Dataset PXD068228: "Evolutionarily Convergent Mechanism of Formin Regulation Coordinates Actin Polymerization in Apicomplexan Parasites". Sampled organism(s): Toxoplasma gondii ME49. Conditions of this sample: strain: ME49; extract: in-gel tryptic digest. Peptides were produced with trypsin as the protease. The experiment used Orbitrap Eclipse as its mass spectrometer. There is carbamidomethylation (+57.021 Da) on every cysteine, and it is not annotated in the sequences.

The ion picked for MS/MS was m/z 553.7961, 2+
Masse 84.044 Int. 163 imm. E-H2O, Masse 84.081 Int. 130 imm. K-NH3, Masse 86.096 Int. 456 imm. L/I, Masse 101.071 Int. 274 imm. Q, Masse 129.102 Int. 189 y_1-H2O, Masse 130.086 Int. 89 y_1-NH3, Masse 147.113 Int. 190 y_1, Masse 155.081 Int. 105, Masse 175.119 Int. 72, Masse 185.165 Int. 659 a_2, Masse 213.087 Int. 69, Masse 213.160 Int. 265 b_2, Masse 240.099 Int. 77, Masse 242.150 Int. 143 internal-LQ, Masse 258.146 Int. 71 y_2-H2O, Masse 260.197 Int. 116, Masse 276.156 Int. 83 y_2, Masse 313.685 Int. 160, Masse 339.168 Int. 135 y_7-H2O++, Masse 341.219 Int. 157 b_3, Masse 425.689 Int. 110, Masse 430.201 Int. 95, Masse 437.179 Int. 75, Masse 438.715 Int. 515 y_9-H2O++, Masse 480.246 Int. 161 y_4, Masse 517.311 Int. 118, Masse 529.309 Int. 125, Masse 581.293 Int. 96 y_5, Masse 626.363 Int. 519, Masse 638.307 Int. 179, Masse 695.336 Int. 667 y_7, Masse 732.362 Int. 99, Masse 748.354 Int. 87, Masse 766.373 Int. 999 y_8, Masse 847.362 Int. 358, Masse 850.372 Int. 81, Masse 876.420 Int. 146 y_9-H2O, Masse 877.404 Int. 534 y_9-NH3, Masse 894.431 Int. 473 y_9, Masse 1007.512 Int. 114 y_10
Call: VLQAGGTGFEK
Confidence in the match: 0.99
Other possibilities: none
Formula: C49H79N13O16 | Order not shown by the fragments: G8-F9